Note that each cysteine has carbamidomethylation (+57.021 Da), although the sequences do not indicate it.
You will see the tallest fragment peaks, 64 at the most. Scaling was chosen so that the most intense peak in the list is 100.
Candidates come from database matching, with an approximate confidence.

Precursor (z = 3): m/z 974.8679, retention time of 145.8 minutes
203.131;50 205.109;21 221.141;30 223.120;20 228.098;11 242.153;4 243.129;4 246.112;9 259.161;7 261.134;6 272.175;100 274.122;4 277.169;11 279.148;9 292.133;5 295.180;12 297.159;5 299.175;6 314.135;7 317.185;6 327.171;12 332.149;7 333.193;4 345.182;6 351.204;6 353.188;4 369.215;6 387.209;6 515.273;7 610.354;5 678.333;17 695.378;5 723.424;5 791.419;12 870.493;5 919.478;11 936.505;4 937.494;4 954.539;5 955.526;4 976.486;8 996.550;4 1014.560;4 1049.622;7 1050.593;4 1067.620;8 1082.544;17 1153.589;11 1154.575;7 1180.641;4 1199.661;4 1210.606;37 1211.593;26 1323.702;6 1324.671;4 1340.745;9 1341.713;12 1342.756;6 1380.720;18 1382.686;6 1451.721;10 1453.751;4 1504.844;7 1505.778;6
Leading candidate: TGSVPSLAAGLLFGSLAGLGAYQLYQDPR
Chance of being right: 0.90
Mass error: +18.2 ppm
Cleavages seen: 15 of 28
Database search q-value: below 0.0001
From protein: Transmembrane protein 14B (TMEM14B, Q9NUH8)
Position in protein: 33-61
Taxon: Homo sapiens
Neutral mass: 2921.582 Da
Order taken from the database: T1-S3, P5-L11, F13-A17, P28-R29
Marked peaks: y2 (272.175); y10 (1210.606); y12 (1380.720); y5 (678.333); y8 (1082.544); b4-H2O (327.171); y6 (791.419); y9 (1153.589); b3-H2O (228.098); y7 (919.478); b15-H2O (1340.745); b3 (246.112); b12 (1067.620); b12-H2O (1049.622); y4 (515.273); y11 (1323.702); b4 (345.182); y3 (387.209); a4 (317.185); internal AGLG (299.175); b11 (954.539); internal YQ (292.133); b8-H2O (695.378); internal QL (242.153)

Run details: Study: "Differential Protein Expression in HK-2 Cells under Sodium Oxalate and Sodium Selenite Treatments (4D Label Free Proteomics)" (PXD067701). The origin of the sample is Homo sapiens. Conditions of this sample: strain: HK-2; material: cells; treatment: sodium oxalate. Protease: trypsin. Instrument: Q Exactive (fragmentation by HCD).